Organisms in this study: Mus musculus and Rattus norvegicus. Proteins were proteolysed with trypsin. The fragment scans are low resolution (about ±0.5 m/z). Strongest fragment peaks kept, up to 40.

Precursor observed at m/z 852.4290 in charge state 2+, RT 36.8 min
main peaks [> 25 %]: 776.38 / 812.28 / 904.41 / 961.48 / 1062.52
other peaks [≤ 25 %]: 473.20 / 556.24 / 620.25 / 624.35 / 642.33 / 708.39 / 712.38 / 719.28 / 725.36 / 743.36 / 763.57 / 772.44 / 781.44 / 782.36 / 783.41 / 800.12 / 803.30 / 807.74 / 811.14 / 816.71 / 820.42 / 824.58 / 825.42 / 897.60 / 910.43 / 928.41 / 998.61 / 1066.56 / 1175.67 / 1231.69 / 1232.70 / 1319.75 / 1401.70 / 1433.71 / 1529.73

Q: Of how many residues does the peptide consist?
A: Number of residues: 19.

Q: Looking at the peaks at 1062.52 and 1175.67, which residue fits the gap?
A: The gap is 113.15, which matches leucine or isoleucine (L/I), residue mass 113.08.

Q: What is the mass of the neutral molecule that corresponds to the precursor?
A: Mass (neutral) 1702.843 Da, computed as (m/z − 1.00728) × 2.

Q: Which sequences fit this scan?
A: AAQGGSGLTGGAGVM[+15.9949]GIQR
Posterior probability: 99%

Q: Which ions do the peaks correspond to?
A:
mz,ion
961.48,y10
1062.52,y11
776.38,y7
904.41,y9
772.44,y17-H2O^2+ or a10
620.25,y5
781.44,y17^2+
1232.70,y13
783.41,b10-NH3
725.36,b9-H2O
473.20,y4
1433.71,y16
624.35,b8-H2O
743.36,b9
719.28,y6
928.41,b12
1529.73,b18
910.43,b12-H2O
1175.67,y12
642.33,b8
1231.69,b15
1401.70,b17
1066.56,b14-H2O
708.39,y16-H2O^2+
807.74,y18-H2O^2+
1319.75,y14

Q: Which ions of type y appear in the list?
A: y4, y5, y6, y7, y9, y10, y11, y12, y13, y14, y16 and y17.

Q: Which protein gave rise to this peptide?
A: Aspartate beta-hydroxylase domain-containing protein 1 (Asphd1, Q2TA57, Mus musculus), residues 138 to 156.

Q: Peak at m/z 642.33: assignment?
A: The peak at m/z 642.33 belongs to b8, i.e. the first 8 residues (AAQGGSGL), charge 1+.

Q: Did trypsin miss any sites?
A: No missed sites.